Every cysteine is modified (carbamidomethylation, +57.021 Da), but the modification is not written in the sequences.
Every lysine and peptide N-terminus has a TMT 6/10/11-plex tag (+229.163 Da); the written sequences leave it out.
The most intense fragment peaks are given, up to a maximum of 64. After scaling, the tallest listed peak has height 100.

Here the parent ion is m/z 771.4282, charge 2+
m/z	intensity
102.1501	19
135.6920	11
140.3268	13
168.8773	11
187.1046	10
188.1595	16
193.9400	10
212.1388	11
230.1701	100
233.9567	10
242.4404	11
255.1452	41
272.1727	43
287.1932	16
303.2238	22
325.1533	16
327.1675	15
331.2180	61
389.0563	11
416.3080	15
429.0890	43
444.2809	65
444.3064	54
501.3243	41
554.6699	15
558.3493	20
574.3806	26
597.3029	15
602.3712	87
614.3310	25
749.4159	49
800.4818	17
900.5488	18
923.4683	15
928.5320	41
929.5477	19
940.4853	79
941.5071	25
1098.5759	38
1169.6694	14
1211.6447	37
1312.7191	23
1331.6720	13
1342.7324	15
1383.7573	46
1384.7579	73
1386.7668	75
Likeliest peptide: TLGTPTQPGSTPR
Assignment confidence: 99%
Modifications: only the fixed ones
Chemical formula: C63[13C]4H113N18[15N]O22
Monoisotopic mass: 1540.8412 Da
Share of listed intensity explained: 51%
Bonds covered: 7 of 12
Measured neutral mass: 1540.842 Da
Order not fixed by the main ion series: P5-T6, P8-T11, P12-R13
Peak annotations: 230.1701: cleaved tag, 255.1452: y2-17, 272.1727: y2, 303.2238: a1, 327.1675: int PTQ, 331.2180: b1, 416.3080: a2, 444.3064: b2, 501.3243: b3, 574.3806: a4, 597.3029: y6-17, 602.3712: b4, 614.3310: y6, 800.4818: b6, 923.4683: y9-17, 928.5320: b7, 940.4853: y9, 1211.6447: y12

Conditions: Organism of origin: Rattus norvegicus. Conditions of this sample: strain: INS-1E; material: cell lysate; medium: Krebs-Ringer bicarbonate HEPES buffer; multiplexed conditions: high glucose 16.7 mM and low glucose 2.5 mM at 5, 30 and 60 min. Digested with trypsin. Data were collected on LTQ Orbitrap Elite.